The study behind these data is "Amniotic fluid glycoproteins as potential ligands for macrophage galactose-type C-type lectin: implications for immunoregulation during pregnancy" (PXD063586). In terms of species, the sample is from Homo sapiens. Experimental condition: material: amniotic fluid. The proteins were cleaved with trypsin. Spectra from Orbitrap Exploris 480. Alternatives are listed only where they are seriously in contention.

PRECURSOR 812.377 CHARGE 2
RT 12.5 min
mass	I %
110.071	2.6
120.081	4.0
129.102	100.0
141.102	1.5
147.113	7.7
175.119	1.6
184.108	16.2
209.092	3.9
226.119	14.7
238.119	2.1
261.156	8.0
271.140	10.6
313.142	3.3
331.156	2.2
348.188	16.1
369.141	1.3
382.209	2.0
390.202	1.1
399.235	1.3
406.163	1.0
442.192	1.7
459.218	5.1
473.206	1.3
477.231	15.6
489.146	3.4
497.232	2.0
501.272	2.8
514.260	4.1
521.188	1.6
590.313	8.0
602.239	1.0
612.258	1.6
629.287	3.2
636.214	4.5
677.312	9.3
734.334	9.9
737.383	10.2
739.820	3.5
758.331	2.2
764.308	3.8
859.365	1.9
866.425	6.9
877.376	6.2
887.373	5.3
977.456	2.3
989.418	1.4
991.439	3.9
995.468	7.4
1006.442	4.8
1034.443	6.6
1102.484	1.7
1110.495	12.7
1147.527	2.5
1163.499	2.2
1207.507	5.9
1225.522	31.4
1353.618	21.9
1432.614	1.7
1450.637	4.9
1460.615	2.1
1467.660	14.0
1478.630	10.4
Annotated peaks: y1 +K at 147.113; y2 +N at 261.156; y3 +S at 348.188; y4 +E at 477.231; y5 +I at 590.313; y6 +F at 737.383; y7 +E at 866.425; y8 +E at 995.468; y9 +D at 1110.495; y10 +D at 1225.522; y11 +K at 1353.618; y11++ at 677.312; y12 +N at 1467.660; y12++ at 734.334; b2 +(cam)-VN at 271.140; b3 +K at 399.235; b4 +D at 514.260; b5 +D at 629.287; b6 +E at 758.331; b7 +E at 887.373; b8 +F at 1034.443; b9 +I at 1147.527; y4-H2O at 459.218; y8-H2O at 977.456; y10-H2O at 1207.507; y12-NH3 at 1450.637; b3-NH3 at 382.209; b4-NH3 at 497.232; b5-NH3 at 612.258; b12-NH3 at 1460.615; a1 at 129.102; a8 at 1006.442; int EFI at 390.202; int EEF at 406.163; int DDEE at 489.146; int DEEF at 521.188; imm(F) at 120.081
Best hit: (cam)-VNKDDEEFIESNK - fairly high, 85%
PTMs: carbamidomethylation on the N-terminus | Chemical formula: C68H106N18O28 | Share of listed intensity explained: 79% | Cleavages seen: 12 of 12 | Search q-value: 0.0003 | Protein's organism: Homo sapiens | Observed mass: 1622.739 Da | Stretches of unproven order: none